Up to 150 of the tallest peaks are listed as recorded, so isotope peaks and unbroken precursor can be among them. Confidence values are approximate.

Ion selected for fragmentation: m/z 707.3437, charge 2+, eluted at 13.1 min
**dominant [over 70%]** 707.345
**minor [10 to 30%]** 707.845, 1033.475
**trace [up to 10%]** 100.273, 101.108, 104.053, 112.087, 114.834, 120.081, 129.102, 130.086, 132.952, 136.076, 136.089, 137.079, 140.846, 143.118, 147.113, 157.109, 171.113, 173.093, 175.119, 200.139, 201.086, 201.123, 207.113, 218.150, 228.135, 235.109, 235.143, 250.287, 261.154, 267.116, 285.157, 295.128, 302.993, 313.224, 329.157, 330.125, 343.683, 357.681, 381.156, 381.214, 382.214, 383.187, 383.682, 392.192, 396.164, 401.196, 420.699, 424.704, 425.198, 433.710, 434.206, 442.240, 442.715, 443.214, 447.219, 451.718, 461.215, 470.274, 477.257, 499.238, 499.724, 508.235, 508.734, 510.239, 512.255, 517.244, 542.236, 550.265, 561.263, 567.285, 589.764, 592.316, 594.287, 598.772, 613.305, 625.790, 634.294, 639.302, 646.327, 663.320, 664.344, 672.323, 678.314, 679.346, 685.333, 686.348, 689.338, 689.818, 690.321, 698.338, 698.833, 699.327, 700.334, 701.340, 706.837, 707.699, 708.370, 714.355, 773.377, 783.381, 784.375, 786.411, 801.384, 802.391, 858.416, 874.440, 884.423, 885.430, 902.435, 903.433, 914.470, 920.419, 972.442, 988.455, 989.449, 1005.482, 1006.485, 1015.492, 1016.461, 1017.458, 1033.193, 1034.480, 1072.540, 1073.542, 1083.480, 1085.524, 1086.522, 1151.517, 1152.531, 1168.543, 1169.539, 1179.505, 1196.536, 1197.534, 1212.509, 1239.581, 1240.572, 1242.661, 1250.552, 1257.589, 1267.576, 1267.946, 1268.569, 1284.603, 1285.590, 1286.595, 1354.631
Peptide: RGDIGNTSTMYAK
Assignment confidence: confident, 99%
Modified residues: none
Elemental formula: C58H96N18O21S
Matched intensity: 86%
Protein match: Orotidine 5'-phosphate decarboxylase (pyrF, F0RI96)
Position in protein: 97-109
Taxon: Cellulophaga lytica
Measured neutral mass: 1412.673 Da
Order not shown by the fragments: G2-D3, G5-N6
Interpreted peaks:
imm K 101.108
imm M 104.053
imm R-NH3 112.087
y1-H2O 129.102
y1-NH3 130.086
imm Y 136.076
imm Y M+1 137.079
int(IG-CO) 143.118
y1 147.113
int(IG) 171.113
y2-H2O 200.139
y2-NH3 201.123
int(YA-CO) 207.113
y2 218.150
int(YA) 235.109
int(IGN) 285.157
b3 329.157
b7++ 357.681
y3 381.214
y3 M+1 382.214
b8-H2O++ 392.192
b8++ 401.196
b4 442.240
b9-H2O++ 442.715
b9-H2O++ M+1 443.214
b9++ 451.718
b10-H2O++ 508.235
b10-H2O++ M+1 508.734
y4 512.255
b10++ 517.244
b11-H2O++ 589.764
b11++ 598.772
b6 613.305
b12++ 634.294
prec-H2O++ 698.338
prec-NH3++ 698.833
prec++ 707.345
prec++ M+1 707.845
b7 714.355
b8-H2O 783.381
b8 801.384
b8 M+1 802.391
a9 874.440
b9-H2O 884.423
b9-H2O M+1 885.430
b9 902.435
b9 M+1 903.433
y9 972.442
a10 1005.482
a10 M+1 1006.485
b10 1033.475
b10 M+1 1034.480
y10 1085.524
y10 M+1 1086.522
a11 1168.543
a11 M+1 1169.539
b11-NH3 1179.505
b11 1196.536
b11 M+1 1197.534
a12 1239.581
b12-NH3 1250.552
y12 1257.589
b12 1267.576
b12 M+1 1268.569

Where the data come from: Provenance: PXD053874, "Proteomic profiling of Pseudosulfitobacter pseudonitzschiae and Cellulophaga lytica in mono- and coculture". Species listed for the study: Cellulophaga lytica and Pseudosulfitobacter pseudonitzschiae. The sample: material: cells from agar colonies; medium: RMAR agar (1.2% agar). Proteolysis was carried out with trypsin. The measurements used Orbitrap Exploris 480 as the mass spectrometer and HCD for fragmentation.